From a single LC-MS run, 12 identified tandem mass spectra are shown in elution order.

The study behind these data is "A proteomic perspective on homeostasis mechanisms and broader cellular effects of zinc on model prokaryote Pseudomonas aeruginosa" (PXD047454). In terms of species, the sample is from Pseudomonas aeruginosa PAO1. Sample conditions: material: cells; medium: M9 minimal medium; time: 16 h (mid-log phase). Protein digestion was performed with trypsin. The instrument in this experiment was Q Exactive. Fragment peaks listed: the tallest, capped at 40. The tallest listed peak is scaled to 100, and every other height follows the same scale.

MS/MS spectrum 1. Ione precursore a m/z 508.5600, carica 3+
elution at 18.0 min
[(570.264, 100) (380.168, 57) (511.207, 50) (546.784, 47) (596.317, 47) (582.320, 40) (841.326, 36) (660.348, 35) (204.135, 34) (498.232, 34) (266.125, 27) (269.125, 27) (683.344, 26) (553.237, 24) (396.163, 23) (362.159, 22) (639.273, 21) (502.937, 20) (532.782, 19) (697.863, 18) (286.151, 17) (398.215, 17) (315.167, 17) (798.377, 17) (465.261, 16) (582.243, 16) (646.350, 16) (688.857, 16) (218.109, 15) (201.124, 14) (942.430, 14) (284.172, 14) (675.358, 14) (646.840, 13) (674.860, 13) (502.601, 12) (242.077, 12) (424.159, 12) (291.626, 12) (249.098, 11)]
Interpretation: HQNMAGSDIGDNHK 99%
Intensity explained: 51%
Organism: Pseudomonas aeruginosa
Ions assigned: 249.098: b2-NH3 | 266.125: b2 | 284.172: y2 | 291.626: b5^2 | 362.159: b3-H2O | 380.168: b3 | 398.215: y3 | 424.159: GDNH internal | 498.232: y10-H2O^2 | 511.207: b4 | 553.237: y5-NH3 | 570.264: y5 | 582.243: b5 | 639.273: b6 | 683.344: y6 | 798.377: y7 | 841.326: b8 | 942.430: y9

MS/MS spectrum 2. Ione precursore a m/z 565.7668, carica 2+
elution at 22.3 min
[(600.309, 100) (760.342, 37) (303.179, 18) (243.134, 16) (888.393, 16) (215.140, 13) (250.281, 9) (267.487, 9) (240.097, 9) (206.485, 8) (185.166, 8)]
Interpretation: LEQC[+57.0215]PAEQR 99%
Intensity explained: 83%
Organism: Pseudomonas aeruginosa
Ions assigned: 215.140: a2 | 243.134: b2 | 303.179: y2 | 600.309: y5 | 760.342: y6 | 888.393: y7

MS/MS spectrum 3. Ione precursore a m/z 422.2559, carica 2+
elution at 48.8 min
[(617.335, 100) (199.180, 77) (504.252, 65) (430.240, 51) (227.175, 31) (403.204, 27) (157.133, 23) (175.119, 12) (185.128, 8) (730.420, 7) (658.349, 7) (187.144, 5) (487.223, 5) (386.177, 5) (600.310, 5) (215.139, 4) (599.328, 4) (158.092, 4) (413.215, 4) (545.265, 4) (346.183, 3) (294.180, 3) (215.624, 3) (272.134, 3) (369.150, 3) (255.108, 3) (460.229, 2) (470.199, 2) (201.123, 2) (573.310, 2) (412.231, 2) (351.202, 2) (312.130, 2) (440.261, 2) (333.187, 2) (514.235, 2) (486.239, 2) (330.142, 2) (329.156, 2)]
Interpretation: LIITGGNR 99%
Intensity explained: 74%
Organism: Pseudomonas aeruginosa
Ions assigned: 158.092: y1-NH3 | 175.119: y1 | 187.144: IT-CO internal | 199.180: a2 | 215.139: IT internal | 227.175: b2 | 272.134: y2-NH3 | 329.156: y3-NH3 | 330.142: TGGN internal | 346.183: y3 | 386.177: y4-NH3 | 403.204: y4 | 486.239: y5-H2O | 487.223: y5-NH3 | 504.252: y5 | 599.328: y6-H2O | 600.310: y6-NH3 | 617.335: y6 | 730.420: y7

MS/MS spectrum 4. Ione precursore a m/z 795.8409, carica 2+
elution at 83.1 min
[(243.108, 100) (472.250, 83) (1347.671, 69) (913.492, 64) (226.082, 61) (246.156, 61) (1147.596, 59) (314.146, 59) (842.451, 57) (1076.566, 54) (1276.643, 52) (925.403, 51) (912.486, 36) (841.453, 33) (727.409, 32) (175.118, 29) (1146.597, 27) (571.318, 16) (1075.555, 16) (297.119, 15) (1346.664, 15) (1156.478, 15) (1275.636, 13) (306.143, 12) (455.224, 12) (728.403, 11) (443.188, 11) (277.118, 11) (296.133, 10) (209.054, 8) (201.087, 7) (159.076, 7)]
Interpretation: TGFESGSPASC[+57.0215]DTFK 90%
Intensity explained: 8%
Organism: Pseudomonas aeruginosa
Ions assigned: 159.076: b2 | 306.143: b3 | 925.403: y8 | 1156.478: y11
Likely interfering peptide: NQAEAYANGVVPEAR, charge 2, m/z 794.89; its peaks: 175.118: y1 | 243.108: b2 | 246.156: y2 | 314.146: b3 | 443.188: b4 | 472.250: y4 | 571.318: y5 | 727.409: y7 | 841.453: y8 | 912.486: y9 | 1075.555: y10 | 1146.597: y11 | 1275.636: y12 | 1346.664: y13

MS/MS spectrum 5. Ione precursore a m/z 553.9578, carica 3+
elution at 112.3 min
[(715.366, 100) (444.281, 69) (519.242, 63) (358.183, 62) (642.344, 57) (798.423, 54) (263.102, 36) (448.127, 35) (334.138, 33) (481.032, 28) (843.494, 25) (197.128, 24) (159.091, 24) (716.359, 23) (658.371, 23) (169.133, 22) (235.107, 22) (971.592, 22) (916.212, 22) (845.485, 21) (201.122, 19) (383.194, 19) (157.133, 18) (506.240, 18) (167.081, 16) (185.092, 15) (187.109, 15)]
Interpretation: KSPTIDVGFPVADADK 90%
Intensity explained: 40%
Organism: Pseudomonas aeruginosa
Ions assigned: 358.183: y7^2 | 383.194: PVAD internal | 519.242: y5 | 642.344: b6 | 715.366: y7 | 798.423: b8

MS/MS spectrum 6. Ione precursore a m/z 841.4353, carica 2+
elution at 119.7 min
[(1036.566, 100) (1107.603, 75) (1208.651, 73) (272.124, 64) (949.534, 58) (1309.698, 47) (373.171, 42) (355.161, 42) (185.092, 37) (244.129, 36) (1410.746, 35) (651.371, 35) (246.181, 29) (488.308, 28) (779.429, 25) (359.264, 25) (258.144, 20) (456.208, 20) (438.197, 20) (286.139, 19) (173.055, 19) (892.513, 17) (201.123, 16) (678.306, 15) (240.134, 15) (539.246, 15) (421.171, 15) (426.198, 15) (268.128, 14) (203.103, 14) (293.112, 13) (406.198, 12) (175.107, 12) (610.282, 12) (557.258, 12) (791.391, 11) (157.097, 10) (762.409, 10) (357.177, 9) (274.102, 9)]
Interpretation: DGVTTTASGLQYEIVK 99%
Intensity explained: 87%
Organism: Pseudomonas aeruginosa
Ions assigned: 157.097: GV internal | 173.055: b2 | 175.107: TT-CO internal | 185.092: TT-H2O internal | 201.123: VT internal | 203.103: TT internal | 240.134: GVT-H2O internal | 244.129: a3 | 246.181: y2 | 258.144: GVT internal | 272.124: b3 | 293.112: YE internal | 355.161: b4-H2O | 359.264: y3 | 373.171: b4 | 406.198: YEI internal | 421.171: QYE internal | 456.208: b5-H2O | 488.308: y4 | 557.258: b6-H2O | 651.371: y5 | 762.409: y6-NH3 | 779.429: y6 | 892.513: y7 | 949.534: y8 | 1036.566: y9 | 1107.603: y10 | 1208.651: y11 | 1309.698: y12 | 1410.746: y13

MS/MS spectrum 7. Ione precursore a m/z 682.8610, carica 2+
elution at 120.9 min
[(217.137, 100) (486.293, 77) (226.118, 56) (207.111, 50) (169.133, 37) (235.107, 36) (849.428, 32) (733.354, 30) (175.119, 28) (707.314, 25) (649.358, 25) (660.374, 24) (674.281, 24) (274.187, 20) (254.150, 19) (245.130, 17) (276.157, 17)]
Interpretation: IMASIAEYPLEK 90%
Intensity explained: 43%
Organism: Pseudomonas aeruginosa
Ions assigned: 217.137: a2 | 245.130: b2 | 276.157: y2 | 486.293: y4 | 649.358: y5 | 849.428: y7

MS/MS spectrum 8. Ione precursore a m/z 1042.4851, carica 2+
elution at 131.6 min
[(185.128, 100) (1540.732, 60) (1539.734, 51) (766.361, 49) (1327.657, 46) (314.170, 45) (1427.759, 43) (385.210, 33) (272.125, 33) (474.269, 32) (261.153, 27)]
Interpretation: LAEAC[+57.0215]PDGIDIYYENVGGK 90%
Intensity explained: 92%
Organism: Pseudomonas aeruginosa
Ions assigned: 185.128: b2 | 261.153: y3 | 272.125: AEA internal | 314.170: b3 | 385.210: b4 | 474.269: y5 | 766.361: y7 | 1327.657: y12 | 1539.734: y14 | 1540.732: y14 13C

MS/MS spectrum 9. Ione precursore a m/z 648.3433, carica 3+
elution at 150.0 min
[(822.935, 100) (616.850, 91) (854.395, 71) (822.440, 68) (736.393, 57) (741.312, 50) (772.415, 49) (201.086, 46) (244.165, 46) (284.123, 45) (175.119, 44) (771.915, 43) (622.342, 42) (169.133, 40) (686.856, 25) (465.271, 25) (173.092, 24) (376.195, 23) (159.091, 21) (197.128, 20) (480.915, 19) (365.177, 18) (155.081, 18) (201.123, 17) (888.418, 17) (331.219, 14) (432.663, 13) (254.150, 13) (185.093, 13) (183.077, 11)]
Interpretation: EAVTAVESLDQVLAADRR 90%
Intensity explained: 48%
Organism: Pseudomonas aeruginosa
Ions assigned: 173.092: a2 | 175.119: y1 | 183.077: b2-H2O | 201.086: b2 | 331.219: y2 | 622.342: y11^2 | 686.856: y12^2 | 736.393: y13^2 | 771.915: y14^2 | 772.415: y14^2 13C | 822.440: y15^2 | 822.935: y15^2 13C

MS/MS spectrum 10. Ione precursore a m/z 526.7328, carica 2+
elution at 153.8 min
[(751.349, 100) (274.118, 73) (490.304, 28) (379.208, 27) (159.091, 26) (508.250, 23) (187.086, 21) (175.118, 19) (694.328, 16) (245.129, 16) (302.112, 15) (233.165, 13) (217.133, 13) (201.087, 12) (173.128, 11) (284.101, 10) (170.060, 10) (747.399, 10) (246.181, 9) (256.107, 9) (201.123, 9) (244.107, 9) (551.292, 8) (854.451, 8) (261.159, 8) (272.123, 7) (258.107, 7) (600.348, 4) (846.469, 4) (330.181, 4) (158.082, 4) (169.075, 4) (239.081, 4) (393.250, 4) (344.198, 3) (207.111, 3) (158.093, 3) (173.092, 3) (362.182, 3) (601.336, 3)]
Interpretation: DWGWEGFR 99%
Intensity explained: 57%
Organism: Pseudomonas aeruginosa
Ions assigned: 158.093: y1-NH3 | 159.091: immonium W | 175.118: y1 | 244.107: WG internal | 274.118: a2 | 284.101: b2-H2O | 302.112: b2 | 362.182: y3-NH3 | 379.208: y3 | 508.250: y4 | 694.328: y5 | 751.349: y6
Likely interfering peptide: FLAEASLVEQPFVK, charge 3, m/z 526.62; its peaks: 246.181: y2 | 261.159: b2 | 393.250: y3 | 490.304: y4 | 747.399: y6 | 846.469: y7

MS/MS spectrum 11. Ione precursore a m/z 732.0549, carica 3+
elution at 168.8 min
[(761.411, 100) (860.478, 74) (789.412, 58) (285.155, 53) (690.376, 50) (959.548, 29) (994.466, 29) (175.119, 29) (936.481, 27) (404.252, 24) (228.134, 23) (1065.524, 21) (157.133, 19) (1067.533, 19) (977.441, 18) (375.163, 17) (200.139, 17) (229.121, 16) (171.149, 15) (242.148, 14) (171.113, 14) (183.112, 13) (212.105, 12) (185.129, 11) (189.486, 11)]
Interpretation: AIGNTYPNYIQVVASQASGIK 90%
Intensity explained: 69%
Organism: Pseudomonas aeruginosa
Ions assigned: 157.133: a2 | 171.113: IG internal | 185.129: b2 | 200.139: QV-CO internal | 228.134: QV internal | 242.148: b3 | 285.155: IGN internal | 375.163: YPN internal | 404.252: y4 | 690.376: y7 | 761.411: y8 | 860.478: y9 | 959.548: y10 | 977.441: b9-NH3 | 994.466: b9

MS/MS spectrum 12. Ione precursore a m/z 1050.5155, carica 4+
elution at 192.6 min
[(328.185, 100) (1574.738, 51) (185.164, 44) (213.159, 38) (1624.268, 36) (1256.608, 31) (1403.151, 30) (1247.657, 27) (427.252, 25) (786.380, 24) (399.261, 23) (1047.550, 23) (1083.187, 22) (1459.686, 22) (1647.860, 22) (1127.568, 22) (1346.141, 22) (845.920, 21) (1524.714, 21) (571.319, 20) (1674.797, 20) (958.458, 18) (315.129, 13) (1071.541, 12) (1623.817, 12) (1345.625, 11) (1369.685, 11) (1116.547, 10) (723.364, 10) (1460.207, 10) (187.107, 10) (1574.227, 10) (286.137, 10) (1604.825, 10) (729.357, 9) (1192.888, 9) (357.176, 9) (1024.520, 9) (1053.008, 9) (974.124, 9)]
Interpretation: LVDVAQDLVVTEIDC[+57.0215]GTEHGLLMSPHIEGGDVVEPLGER 90%
Intensity explained: 47%
Organism: Pseudomonas aeruginosa
Ions assigned: 185.164: a2 | 213.159: b2 | 286.137: DVA internal | 315.129: AQD internal | 328.185: b3 | 357.176: QDL internal | 399.261: a4 | 427.252: b4 | 571.319: y5 | 723.364: b7-H2O | 845.920: y16^2 | 1024.520: y19^2 | 1127.568: y11 | 1256.608: y12 | 1369.685: y13 | 1574.227: y29^2